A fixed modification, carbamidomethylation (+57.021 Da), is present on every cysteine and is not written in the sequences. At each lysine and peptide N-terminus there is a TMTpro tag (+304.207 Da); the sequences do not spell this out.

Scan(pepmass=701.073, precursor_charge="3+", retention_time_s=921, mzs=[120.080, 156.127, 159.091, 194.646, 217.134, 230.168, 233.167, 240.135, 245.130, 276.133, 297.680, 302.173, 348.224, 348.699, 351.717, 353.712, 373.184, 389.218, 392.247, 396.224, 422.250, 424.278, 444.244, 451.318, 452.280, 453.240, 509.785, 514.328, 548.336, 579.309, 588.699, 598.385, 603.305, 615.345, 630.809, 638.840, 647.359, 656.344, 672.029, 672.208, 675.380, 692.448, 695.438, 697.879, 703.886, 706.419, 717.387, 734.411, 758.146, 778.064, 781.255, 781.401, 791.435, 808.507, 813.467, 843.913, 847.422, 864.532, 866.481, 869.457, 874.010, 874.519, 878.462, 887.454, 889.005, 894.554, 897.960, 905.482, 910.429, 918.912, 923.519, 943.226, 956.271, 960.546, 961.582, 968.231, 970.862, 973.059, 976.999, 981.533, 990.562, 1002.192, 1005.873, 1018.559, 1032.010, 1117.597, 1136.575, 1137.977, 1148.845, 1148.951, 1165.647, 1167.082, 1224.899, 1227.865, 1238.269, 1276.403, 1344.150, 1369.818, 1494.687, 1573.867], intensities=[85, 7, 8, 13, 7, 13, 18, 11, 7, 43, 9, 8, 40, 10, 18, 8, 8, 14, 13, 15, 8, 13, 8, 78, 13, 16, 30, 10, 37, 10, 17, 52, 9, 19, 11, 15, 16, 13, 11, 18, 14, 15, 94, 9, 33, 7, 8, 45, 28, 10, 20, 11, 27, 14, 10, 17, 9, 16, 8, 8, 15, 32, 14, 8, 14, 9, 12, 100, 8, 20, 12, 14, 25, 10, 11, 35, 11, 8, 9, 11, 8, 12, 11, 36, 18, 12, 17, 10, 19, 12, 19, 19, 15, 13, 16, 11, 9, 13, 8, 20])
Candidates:
1. SVGWGNIFQLPFK (99%)
Mods: only the fixed ones
Share of listed intensity explained: 36%
Backbone bonds with an ion: 10 of 12
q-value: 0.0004
Organism: Homo sapiens
Order not fixed by the main ion series: V2-G3, Q9-L10
Assignments: 120.080: imm. F, 159.091: imm. W, 348.224: y3++, 389.218: internal-IFQ, 392.247: b1, 451.318: y1, 548.336: b3, 598.385: y2, 695.438: y3, 706.419: a4, 734.411: b4, 791.435: b5, 887.454: b6-H2O, 905.482: b6, 990.562: a7, 1018.559: b7, 1165.647: b8

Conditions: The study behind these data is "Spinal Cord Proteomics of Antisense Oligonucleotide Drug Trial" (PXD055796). Sample species: Homo sapiens. The sample: run type: fraction series; material: spinal cord tissue; extract: high-pH reversed-phase peptide fraction; fraction: 58. Proteins were digested with trypsin. The peptide ions were fragmented by HCD; the mass spectrometer was Orbitrap Astral.